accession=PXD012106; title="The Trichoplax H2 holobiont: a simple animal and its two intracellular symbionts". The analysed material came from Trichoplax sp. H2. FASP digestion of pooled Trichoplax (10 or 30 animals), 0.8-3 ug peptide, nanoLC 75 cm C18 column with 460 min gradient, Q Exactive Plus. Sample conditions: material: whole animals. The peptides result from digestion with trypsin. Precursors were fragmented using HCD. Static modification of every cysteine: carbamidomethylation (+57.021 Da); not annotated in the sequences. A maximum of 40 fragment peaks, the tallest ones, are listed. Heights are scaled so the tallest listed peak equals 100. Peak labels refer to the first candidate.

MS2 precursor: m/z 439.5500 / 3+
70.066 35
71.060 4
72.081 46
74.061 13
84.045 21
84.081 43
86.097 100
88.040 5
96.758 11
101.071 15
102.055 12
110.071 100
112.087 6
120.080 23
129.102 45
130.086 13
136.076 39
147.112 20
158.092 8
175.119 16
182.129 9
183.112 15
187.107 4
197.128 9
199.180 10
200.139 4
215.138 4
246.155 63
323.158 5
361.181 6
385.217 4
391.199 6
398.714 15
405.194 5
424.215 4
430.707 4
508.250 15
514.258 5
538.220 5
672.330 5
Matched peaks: 84.05: immonium E-H2O, 86.10: immonium L/I, 88.04: immonium D, 102.06: immonium E, 110.07: immonium H, 112.09: immonium R-NH3, 120.08: immonium F, 158.09: y1-NH3, 175.12: y1, 246.16: y2, 323.16: y5++, 361.18: y3, 385.22: b3, 405.19: b7++, 508.25: y4, 514.26: b4, 672.33: b6
Candidates:
#1 LRDEASHFDAR	99%
PTMs: none
Monoisotopic mass: 1315.6269 Da
Mass error: +1.0 ppm
Bonds covered: 7 of 10
From protein: Dynamin-type G domain-containing protein (TRIADDRAFT_26969, B3RZD3)
Protein positions: 385-395
Precursor neutral mass: 1315.628 Da